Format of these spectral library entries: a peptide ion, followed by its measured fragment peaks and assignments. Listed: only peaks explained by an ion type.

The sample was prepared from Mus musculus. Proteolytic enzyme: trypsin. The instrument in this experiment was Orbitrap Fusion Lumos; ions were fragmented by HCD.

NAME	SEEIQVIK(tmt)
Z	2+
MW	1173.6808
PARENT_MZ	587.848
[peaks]
• 189.087: 0.30 a2
• 199.071: 0.04 b2-H2O
• 200.139: 0.05 int QV-CO
• 215.139: 0.09 int EI-CO
• 217.082: 0.68 b2
• 225.123: 0.06 int EI-H2O
• 228.134: 0.04 int QV
• 230.170: 0.18 tag ion
• 241.082: 0.03 int EE-H2O
• 242.150: 0.09 int IQ
• 243.134: 0.03 int EI
• 259.093: 0.05 int EE
• 318.130: 0.02 a3
• 328.114: 0.08 b3-H2O
• 341.218: 0.03 int IQV
• 346.125: 0.48 b3
• 353.182: 0.06 int EIQ-H2O
• 359.249: 0.02 y1-NH3
• 371.193: 0.04 int EIQ
• 376.276: 0.71 y1
• 431.214: 0.03 a4
• 441.198: 0.02 b4-H2O
• 459.209: 0.06 b4
• 489.360: 1.00 y2
• 569.257: 0.01 b5-H2O
• 698.476: 0.10 y4-H2O
• 699.460: 0.25 y4-NH3
• 716.487: 0.50 y4
• 829.570: 0.11 y5
• 940.602: 0.01 y6-H2O
• 958.612: 0.02 y6
//
Match probability: 98%

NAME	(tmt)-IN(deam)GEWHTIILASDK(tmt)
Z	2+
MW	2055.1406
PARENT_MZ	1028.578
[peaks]
• 159.092: 0.06 immonium W
• 230.170: 1.00 tag ion
• 315.259: 0.16 a1
• 324.146: 0.07 int WH
• 343.254: 0.23 b1
• 376.276: 0.73 y1
• 458.281: 0.86 b2
• 491.303: 0.10 y2
• 525.763: 0.07 b7-H2O^2
• 578.335: 0.26 y3
• 616.351: 0.24 a4
• 644.345: 0.51 b4
• 649.372: 0.35 y4
• 762.457: 0.39 y5
• 802.430: 0.26 a5
• 830.424: 0.38 b5
• 875.539: 0.40 y6
• 939.488: 0.14 a6
• 967.483: 0.39 b6
• 988.624: 0.24 y7
• 1019.573: 0.13 precursor-H2O^2
• 1040.537: 0.09 a7
• 1050.521: 0.16 b7-H2O
• 1068.531: 0.31 b7
• 1089.672: 0.33 y8
• 1153.620: 0.08 a8
• 1163.607: 0.11 b8-H2O
• 1181.616: 0.25 b8
• 1226.731: 0.20 y9
• 1294.699: 0.26 b9
• 1407.781: 0.15 b10
• 1412.806: 0.08 y10
• 1478.818: 0.09 b11
• 1598.872: 0.20 y12
• 1680.879: 0.12 b13
• 1713.899: 0.10 y13
//
Match probability: 99%